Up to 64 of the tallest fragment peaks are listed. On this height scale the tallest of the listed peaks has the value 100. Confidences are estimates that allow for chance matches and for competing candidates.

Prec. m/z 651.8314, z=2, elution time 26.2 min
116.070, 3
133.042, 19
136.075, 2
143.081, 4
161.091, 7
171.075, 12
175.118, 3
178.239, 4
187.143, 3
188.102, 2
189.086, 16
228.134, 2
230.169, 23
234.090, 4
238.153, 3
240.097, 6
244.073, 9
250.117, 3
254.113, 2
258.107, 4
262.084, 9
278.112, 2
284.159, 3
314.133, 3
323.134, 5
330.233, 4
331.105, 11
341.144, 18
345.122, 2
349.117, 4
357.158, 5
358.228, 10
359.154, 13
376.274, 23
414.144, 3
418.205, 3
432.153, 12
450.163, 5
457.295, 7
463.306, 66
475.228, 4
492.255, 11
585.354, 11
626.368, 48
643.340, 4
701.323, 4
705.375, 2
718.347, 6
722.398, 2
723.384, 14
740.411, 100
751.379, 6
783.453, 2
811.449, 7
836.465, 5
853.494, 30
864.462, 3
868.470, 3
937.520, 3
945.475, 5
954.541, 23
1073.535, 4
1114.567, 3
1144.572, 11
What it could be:
1. STC(cam)TINYSK(tmt), probability 99%
Share of listed intensity explained: 70%
Source protein: aldehyde dehydrogenase (NAD(+)) (ALDH7A1, A0ABI7ZXA3)
Protein's organism: Felis catus
Residues whose order the peaks leave open: S1-T2
Identified fragments:
133.04	Imm-C(cam)
136.08	Imm-Y
161.09	a2
171.08	b2-H2O
189.09	b2
228.13	internal IN
230.17	tag ion
234.09	internal TC(cam)-CO
244.07	internal TC(cam)-H2O
250.12	internal NY-CO
262.08	internal TC(cam)
278.11	internal NY
331.11	b3-H2O
349.12	b3
376.27	y1
432.15	b4-H2O
450.16	b4
463.31	y2
626.37	y3
722.40	y4-H2O
723.38	y4-NH3
740.41	y4
836.47	y5-NH3
853.49	y5
937.52	y6-NH3
954.54	y6
1114.57	y7

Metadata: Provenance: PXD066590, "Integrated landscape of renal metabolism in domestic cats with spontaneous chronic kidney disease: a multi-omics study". The sample was taken from Felis catus. Conditions of this sample: material: kidney cortex. The peptides come from proteins digested with trypsin. Instrument | Orbitrap Fusion Lumos.